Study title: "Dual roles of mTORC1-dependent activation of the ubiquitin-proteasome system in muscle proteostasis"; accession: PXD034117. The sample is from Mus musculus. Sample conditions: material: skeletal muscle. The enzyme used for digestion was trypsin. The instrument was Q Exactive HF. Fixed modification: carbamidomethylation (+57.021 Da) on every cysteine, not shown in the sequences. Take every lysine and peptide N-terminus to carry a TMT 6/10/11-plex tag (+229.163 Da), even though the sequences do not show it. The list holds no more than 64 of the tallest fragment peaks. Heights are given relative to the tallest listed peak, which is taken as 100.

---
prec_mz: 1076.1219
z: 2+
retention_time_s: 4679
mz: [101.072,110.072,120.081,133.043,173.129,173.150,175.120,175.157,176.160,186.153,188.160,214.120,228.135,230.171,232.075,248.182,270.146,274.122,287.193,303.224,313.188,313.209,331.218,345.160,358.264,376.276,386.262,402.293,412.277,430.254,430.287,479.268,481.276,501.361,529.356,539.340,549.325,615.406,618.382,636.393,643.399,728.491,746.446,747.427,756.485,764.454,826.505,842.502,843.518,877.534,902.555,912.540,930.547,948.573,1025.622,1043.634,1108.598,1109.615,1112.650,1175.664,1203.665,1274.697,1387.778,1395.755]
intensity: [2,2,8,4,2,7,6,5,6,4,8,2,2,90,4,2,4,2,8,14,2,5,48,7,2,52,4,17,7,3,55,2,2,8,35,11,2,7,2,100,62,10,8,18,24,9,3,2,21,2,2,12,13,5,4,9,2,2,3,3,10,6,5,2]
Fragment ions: imm. Q (101.072); imm. C(cam) (133.043); int(VN) (214.120); int(NI) (228.135); intact tag (230.171); int(CA) (232.075); int(LC) (274.122); a1 (303.224); int(VVN) (313.188); b1 (331.218); int(LCA) (345.160); y1-H2O (358.264); y1 (376.276); a2 (402.293); b2-H2O (412.277); b2 (430.287); a3 (501.361); b3 (529.356); y2 (539.340); a4 (615.406); y3-H2O (618.382); y3 (636.393); b4 (643.399); a5 (728.491); y4-H2O (746.446); y4-NH3 (747.427); b5 (756.485); y4 (764.454); b6 (843.518); y5 (877.534); a7 (902.555); b7-H2O (912.540); b7 (930.547); y6 (948.573); b8-H2O (1025.622); b8 (1043.634); y7 (1108.598); a9 (1175.664); b9 (1203.665); b10 (1274.697); b11 (1387.778); y10 (1395.755)
Rank 1: TVVNISSLCALQPYK
Confidence: firm, 99%
Modifications: only the fixed ones
Formula: C91[13C]8H165N21[15N]2O27S
Monoisotopic mass: 2150.2175 Da
Precursor mass error: +5.5 ppm
Backbone bonds with an ion: 14 of 14
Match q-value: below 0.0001
Species: Mus musculus
Precursor neutral mass: 2150.229 Da